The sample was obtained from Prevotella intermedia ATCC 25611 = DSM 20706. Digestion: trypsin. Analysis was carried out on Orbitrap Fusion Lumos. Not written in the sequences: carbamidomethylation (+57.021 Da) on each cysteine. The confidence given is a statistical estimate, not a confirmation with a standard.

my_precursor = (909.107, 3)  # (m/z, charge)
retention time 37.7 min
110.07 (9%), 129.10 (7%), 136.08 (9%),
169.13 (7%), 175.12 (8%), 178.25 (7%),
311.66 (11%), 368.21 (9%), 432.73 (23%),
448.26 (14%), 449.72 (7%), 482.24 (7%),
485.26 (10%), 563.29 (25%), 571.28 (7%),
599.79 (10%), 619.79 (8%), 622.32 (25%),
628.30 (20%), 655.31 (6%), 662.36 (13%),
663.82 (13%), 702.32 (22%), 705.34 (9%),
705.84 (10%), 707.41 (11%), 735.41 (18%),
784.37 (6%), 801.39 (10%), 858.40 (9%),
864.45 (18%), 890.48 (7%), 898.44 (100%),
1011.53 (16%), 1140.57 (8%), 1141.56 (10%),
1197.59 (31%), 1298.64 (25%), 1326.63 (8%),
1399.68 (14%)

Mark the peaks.
175.12 (y1 +R) | 482.24 (y4 +YGS) | 702.32 (y6 +GY) | 801.39 (y7 +V) | 898.44 (y8 +P) | 449.72 (y8(2+)) | 1011.53 (y9 +L) | 1140.57 (y10 +E) | 1197.59 (y11 +G) | 1298.64 (y12 +T) | 1399.68 (y13 +T) | 485.26 (b4) | 622.32 (b5 +H) | 311.66 (b5(2+)) | 735.41 (b6 +I) | 368.21 (b6(2+)) | 864.45 (b7 +E) | 432.73 (b7(2+)) | 1141.56 (b9 +YN) | 571.28 (b9(2+)) | 599.79 (b10(2+) +G) | 628.30 (b11(2+) +G) | 1326.63 (b12 +A) | 663.82 (b12(2+)) | 619.79 (b11-NH3(2+)) | 655.31 (b12-NH3(2+)) | 705.34 (b13-H2O(2+)) | 707.41 (a6) | 110.07 (imm H) | 136.08 (imm Y) | 705.84 (b13-H2O(2+) isotope)

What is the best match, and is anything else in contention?
RWAAHIEYNGGATTGELPVGYYGSR, probability 0.99